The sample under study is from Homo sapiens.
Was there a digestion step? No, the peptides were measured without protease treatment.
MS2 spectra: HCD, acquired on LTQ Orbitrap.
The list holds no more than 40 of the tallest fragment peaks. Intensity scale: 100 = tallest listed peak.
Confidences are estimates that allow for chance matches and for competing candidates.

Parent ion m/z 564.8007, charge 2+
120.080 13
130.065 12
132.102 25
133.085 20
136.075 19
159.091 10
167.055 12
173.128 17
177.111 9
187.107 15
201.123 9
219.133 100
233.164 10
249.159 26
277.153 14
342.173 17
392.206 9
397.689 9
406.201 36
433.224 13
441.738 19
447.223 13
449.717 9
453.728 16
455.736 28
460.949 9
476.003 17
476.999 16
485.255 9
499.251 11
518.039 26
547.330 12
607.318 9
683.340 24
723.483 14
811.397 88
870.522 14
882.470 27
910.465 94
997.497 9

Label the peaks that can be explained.
219.133: y2
910.465: b7
811.397: b6
406.201: b6^2+
455.736: b7^2+
882.470: a7
132.102: y1
683.340: b5
342.173: b5^2+
187.107: internal-VS
447.223: b7-NH3^2+
499.251: b8^2+
159.091: Imm-W
397.689: b6-NH3^2+
997.497: b8
201.123: y2-H2O

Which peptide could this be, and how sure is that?
GRWPWQVSL
Probability: 99%
Close rivals: none

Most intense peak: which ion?
At m/z 219.133 the ion is y2, which denotes the last 2 residues (SL), charge 1+.

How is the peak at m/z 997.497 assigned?
m/z: 997.497 | Ion: b8 | Description: the first 8 residues (GRWPWQVS), charge 1+

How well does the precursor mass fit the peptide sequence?
Calculation gives m/z 564.8011, hence an error of -0.7 ppm.

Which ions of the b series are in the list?
b5, b6, b7 and b8.